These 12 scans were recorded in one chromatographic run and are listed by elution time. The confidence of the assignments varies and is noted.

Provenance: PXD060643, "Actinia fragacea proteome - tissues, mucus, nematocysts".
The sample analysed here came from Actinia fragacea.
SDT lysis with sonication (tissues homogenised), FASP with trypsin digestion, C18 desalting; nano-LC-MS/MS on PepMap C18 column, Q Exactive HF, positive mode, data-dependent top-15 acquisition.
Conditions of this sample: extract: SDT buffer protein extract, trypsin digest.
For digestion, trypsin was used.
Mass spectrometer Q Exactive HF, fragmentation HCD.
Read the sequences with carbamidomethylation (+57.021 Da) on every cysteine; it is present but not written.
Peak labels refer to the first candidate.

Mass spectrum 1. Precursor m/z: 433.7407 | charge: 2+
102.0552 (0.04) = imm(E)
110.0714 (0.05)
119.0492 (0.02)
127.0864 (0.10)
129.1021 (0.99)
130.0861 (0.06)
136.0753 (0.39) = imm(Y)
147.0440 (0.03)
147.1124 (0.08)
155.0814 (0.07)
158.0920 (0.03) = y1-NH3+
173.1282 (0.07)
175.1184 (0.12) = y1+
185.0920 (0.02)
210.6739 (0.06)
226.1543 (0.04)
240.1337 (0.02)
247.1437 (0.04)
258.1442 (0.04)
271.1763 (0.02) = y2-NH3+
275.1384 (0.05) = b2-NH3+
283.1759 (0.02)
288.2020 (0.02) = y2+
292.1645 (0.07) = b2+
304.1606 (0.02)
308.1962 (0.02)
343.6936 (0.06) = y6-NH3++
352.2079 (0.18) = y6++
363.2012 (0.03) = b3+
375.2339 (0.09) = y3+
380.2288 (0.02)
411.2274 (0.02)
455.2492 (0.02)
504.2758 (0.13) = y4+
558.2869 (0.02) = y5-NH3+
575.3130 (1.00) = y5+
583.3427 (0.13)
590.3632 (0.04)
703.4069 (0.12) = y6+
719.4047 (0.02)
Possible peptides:
  YKAESLR | 98%
Explained intensity: 54%; Backbone bonds with an ion: 6 of 6

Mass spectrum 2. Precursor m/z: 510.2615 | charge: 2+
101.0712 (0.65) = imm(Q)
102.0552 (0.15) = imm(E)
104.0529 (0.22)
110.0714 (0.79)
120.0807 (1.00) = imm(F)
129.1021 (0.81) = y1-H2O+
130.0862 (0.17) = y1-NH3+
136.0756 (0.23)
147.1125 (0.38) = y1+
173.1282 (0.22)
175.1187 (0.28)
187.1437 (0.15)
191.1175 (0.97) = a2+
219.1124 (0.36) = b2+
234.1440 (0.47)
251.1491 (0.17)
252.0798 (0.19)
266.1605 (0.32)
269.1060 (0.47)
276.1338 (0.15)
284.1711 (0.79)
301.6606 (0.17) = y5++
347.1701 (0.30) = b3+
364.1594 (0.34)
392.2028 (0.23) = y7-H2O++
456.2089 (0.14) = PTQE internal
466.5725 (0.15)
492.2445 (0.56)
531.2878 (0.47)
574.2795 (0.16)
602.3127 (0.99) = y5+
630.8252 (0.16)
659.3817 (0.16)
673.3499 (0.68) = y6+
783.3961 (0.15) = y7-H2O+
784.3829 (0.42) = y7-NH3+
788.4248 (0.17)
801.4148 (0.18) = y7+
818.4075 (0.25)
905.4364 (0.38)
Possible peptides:
  AFQAPTQEK | 99%
Explained intensity: 52%; Backbone bonds with an ion: 4 of 8

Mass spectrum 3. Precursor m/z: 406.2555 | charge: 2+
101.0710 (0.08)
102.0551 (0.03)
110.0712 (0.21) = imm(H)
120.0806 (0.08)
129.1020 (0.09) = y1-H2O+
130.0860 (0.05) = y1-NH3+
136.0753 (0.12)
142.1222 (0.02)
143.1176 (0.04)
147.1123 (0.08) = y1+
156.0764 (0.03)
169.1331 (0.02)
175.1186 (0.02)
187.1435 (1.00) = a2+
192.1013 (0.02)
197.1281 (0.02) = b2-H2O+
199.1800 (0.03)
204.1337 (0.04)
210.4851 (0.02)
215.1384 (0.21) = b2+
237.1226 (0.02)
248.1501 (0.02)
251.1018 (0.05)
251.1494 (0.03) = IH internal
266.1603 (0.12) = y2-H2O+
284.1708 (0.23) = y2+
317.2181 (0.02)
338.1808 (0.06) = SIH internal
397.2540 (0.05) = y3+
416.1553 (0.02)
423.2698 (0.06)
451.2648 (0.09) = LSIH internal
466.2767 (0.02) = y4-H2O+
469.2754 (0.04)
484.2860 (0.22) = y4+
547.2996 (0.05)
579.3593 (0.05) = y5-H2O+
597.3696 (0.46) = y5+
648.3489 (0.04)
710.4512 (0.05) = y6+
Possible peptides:
  TLLSIHK | 35%
  TLISIHK | 30%
  TLLSLHK | 30%
Mass alone cannot separate the I and L versions.

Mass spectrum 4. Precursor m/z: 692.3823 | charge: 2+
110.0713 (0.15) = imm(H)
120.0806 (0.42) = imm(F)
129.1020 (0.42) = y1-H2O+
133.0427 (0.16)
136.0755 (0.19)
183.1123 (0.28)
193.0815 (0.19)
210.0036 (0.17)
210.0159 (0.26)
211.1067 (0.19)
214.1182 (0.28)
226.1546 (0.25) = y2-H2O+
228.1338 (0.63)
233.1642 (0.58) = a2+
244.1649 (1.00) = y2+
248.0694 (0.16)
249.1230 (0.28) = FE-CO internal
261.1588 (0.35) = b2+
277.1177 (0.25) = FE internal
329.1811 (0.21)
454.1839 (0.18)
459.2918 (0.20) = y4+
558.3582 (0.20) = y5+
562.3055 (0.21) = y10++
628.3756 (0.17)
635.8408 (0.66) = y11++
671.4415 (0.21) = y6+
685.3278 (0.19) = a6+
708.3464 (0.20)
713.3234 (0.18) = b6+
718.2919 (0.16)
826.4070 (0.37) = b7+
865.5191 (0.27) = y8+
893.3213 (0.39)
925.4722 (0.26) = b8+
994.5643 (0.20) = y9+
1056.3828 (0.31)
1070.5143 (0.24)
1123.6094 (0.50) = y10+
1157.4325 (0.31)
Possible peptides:
  IFEEGHLVSKPK | 99%
Explained intensity: 60%; Backbone bonds with an ion: 8 of 11

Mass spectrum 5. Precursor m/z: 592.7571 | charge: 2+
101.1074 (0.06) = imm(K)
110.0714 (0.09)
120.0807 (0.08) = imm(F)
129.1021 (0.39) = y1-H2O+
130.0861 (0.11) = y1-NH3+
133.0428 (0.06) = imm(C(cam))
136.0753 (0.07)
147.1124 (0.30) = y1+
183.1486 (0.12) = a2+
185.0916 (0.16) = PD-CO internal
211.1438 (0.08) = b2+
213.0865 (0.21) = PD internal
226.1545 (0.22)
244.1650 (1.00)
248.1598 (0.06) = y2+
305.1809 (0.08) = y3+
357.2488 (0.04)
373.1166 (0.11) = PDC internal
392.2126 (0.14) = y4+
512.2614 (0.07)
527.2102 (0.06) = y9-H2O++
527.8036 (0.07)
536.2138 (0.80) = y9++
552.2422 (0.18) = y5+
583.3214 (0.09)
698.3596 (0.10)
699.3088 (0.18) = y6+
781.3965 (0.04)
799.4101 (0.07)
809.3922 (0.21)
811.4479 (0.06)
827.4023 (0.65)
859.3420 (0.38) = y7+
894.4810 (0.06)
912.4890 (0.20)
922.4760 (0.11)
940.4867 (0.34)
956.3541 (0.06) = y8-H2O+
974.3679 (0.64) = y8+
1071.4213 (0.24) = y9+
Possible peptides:
  LPDCFCSGTK | 99%
Explained intensity: 56%; Backbone bonds with an ion: 9 of 9

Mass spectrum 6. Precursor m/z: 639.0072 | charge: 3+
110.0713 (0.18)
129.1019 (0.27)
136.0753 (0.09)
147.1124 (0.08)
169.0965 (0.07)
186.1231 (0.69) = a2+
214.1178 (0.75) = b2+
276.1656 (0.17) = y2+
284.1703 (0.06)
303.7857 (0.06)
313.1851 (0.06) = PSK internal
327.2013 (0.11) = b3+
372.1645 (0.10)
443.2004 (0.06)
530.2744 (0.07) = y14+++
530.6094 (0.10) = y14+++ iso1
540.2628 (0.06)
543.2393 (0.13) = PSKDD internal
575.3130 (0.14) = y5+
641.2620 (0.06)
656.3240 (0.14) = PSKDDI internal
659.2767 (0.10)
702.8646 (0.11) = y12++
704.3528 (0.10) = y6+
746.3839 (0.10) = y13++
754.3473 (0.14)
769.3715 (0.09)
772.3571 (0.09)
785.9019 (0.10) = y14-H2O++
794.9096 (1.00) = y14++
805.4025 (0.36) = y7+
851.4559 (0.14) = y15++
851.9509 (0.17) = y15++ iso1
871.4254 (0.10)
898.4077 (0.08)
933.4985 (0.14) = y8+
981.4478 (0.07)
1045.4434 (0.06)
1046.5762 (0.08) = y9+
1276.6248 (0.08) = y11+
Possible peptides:
  NVIPSKDDIKTEAVETR | 99%
Explained intensity: 72%; Backbone bonds with an ion: 11 of 16

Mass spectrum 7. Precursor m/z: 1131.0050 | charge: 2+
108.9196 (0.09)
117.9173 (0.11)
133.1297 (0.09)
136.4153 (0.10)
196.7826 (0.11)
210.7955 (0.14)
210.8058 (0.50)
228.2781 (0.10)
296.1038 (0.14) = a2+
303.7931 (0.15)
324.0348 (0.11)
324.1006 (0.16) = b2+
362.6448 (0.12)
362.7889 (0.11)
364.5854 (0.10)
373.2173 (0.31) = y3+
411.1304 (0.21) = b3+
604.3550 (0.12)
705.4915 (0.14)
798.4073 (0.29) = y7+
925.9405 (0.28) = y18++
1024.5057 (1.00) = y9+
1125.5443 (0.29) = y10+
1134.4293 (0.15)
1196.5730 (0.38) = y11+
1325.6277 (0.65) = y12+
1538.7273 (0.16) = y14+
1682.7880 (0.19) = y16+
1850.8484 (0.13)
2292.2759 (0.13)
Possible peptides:
  CYSPAGSNVEATPEPQAEPTR | 99%
Explained intensity: 62%; Backbone bonds with an ion: 10 of 20

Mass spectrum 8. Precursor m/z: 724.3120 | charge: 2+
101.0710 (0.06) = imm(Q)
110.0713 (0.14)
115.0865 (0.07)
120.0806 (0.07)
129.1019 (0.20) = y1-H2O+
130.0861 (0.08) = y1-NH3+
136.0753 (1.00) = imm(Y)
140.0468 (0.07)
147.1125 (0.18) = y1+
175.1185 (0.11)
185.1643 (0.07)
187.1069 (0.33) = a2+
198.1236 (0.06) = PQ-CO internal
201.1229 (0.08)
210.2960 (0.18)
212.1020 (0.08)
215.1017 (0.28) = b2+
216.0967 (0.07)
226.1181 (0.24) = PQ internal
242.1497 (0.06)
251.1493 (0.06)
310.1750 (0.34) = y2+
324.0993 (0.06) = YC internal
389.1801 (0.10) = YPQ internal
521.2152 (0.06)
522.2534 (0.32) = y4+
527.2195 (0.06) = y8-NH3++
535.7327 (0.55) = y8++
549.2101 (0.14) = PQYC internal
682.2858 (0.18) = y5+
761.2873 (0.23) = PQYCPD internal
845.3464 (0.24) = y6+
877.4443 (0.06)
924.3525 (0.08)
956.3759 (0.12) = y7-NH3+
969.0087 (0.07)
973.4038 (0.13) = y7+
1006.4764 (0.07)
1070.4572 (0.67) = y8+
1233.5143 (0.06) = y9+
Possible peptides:
  DVYPQYCPDYK | 99%
Explained intensity: 80%; Backbone bonds with an ion: 8 of 10

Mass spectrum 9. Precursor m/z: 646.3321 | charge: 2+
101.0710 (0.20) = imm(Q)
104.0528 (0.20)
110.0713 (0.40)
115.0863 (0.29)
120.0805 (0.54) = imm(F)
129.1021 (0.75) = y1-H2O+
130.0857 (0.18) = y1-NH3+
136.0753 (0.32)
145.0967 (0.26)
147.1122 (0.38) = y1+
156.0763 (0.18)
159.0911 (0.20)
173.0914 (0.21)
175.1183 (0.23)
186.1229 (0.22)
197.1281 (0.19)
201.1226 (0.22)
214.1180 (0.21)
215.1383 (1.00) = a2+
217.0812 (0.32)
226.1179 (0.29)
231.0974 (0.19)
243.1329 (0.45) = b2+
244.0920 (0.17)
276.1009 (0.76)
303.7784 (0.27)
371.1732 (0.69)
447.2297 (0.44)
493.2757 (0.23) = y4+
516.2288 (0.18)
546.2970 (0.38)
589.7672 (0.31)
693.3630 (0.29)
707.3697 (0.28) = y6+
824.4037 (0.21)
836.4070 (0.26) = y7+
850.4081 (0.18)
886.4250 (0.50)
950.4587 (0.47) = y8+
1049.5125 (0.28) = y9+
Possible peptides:
  EIVNEDVQAFK | 99%
Explained intensity: 38%; Backbone bonds with an ion: 6 of 10

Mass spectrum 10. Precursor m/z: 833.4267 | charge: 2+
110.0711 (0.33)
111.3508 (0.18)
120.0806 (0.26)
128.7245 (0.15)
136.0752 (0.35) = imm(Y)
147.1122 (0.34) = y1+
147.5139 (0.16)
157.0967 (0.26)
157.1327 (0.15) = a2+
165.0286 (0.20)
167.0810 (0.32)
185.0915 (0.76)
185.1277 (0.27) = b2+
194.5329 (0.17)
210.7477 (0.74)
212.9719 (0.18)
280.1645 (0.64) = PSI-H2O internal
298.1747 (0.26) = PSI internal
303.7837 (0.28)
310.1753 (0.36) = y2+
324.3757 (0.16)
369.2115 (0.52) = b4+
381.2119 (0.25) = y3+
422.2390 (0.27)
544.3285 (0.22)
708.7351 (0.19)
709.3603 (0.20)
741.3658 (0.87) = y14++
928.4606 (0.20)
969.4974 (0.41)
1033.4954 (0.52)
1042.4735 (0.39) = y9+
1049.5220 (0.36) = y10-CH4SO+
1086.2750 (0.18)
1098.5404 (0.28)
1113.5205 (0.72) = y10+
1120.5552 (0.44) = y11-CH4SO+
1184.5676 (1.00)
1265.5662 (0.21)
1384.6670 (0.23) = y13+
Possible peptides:
  IAPSIAADM[+15.9949]GLQTAYK | 99%
Explained intensity: 44%; Backbone bonds with an ion: 8 of 15

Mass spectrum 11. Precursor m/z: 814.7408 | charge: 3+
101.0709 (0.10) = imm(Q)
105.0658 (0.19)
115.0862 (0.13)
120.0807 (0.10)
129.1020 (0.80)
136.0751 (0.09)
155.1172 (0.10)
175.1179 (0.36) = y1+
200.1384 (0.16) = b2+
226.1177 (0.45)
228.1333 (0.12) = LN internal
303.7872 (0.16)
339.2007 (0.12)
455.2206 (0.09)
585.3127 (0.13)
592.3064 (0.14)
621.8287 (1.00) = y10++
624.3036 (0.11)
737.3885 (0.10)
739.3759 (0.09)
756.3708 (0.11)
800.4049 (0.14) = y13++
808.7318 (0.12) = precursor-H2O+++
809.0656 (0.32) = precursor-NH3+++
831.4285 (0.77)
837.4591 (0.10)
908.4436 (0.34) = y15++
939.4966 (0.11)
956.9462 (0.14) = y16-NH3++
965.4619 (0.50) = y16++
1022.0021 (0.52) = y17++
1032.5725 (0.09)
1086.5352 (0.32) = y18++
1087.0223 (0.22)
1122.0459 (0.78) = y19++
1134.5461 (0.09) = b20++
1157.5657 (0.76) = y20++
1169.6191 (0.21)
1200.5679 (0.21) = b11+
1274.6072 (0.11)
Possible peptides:
  KAAELNSELEDLRNQLEQADR | 90%
Explained intensity: 57%; Backbone bonds with an ion: 9 of 20

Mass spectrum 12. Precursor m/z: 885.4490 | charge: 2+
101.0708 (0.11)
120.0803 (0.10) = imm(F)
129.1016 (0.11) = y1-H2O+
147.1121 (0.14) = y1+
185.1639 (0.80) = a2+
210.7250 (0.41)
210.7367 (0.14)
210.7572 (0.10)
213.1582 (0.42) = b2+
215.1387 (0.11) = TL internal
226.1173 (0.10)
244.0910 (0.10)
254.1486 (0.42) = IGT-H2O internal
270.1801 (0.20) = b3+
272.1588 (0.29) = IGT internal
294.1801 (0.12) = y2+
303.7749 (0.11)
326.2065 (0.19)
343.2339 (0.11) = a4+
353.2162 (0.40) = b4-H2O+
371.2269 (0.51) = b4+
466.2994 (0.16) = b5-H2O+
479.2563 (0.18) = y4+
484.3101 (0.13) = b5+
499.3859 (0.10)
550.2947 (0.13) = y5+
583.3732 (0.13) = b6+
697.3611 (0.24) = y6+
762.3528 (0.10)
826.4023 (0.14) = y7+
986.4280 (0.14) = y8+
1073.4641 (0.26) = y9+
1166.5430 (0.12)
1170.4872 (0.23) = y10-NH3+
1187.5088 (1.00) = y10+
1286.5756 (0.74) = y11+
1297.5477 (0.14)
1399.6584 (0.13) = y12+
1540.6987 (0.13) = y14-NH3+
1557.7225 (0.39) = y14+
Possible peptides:
  VIGTLVNSCEFANAFK | 99%
Explained intensity: 82%; Backbone bonds with an ion: 13 of 15